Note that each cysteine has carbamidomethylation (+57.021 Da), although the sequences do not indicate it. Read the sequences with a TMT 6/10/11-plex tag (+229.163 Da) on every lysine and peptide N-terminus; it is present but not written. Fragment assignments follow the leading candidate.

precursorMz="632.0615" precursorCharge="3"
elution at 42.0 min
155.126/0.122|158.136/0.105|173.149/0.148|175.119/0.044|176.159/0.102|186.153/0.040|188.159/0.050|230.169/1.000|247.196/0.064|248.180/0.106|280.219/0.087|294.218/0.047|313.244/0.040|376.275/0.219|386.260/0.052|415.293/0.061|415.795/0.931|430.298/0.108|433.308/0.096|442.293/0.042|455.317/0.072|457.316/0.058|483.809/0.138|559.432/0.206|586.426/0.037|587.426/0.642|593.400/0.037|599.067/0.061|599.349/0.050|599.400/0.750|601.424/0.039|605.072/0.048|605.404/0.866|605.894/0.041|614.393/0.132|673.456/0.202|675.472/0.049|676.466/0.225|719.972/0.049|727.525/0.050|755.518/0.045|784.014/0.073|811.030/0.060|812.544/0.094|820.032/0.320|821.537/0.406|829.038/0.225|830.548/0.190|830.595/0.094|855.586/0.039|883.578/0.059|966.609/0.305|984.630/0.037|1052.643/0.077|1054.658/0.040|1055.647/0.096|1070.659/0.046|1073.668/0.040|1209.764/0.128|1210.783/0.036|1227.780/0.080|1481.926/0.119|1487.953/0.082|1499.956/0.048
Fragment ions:
whole tag	230.169
b1++	294.218
y1	376.275
y3++	415.795
b5++	442.293
y4-H3PO4++	457.316
b6-H3PO4++	483.809
a1	559.432
b1	587.426
precursor-H3PO4+++	599.400
a3	727.525
b3	755.518
b4	812.544
y3	830.595
a5	855.586
b5	883.578
b6-H3PO4	966.609
y8-H3PO4	1209.764
Leading candidate: KPAGAT[+79.9663]PKK
Confidence: high, 99%
Modified residues: phosphorylation on T6
Bonds covered: 6 of 8
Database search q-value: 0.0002
Measured neutral mass: 1893.163 Da
Residues whose order the peaks leave open: P2-A3, P7-K8

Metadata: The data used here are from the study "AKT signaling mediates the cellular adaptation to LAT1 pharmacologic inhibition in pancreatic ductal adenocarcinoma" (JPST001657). Sample organism: Homo sapiens. For digestion, trypsin was used. MS/MS acquired on Q Exactive.